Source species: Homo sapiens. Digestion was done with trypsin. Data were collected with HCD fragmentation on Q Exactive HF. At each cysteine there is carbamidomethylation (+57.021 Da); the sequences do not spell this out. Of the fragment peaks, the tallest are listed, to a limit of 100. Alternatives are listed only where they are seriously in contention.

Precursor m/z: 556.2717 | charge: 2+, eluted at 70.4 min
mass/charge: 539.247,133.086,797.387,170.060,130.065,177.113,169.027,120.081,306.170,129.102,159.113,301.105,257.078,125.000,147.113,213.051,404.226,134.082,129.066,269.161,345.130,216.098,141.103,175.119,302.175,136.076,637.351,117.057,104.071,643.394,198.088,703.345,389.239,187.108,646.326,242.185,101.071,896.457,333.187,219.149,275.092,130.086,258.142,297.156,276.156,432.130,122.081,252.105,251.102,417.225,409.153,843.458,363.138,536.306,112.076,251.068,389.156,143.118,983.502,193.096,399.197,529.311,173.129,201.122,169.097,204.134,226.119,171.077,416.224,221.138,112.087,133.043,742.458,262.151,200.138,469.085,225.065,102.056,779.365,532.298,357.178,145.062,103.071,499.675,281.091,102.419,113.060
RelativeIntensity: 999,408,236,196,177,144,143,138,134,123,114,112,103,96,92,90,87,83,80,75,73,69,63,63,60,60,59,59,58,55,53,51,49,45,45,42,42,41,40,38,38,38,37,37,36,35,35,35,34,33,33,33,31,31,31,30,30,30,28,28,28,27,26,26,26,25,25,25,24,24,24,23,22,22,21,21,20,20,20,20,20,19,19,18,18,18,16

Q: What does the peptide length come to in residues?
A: A total of 10 residues.

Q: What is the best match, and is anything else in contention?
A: AGSVCTFLEK - 90%

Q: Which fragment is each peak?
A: a2 at 101.071 | imm. E at 102.056 | imm. F at 120.081 | b2 at 129.066 | y1-H2O at 129.102 | y1-NH3 at 130.086 | imm. C(cam) at 133.043 | y1 at 147.113 | b3-H2O at 198.088 | b3 at 216.098 | y2-H2O at 258.142 | y2 at 276.156 | b4-H2O at 297.156 | y3 at 389.239 | y6²⁺ at 399.197 | y4 at 536.306 | y5 at 637.351 | y6 at 797.387 | y7 at 896.457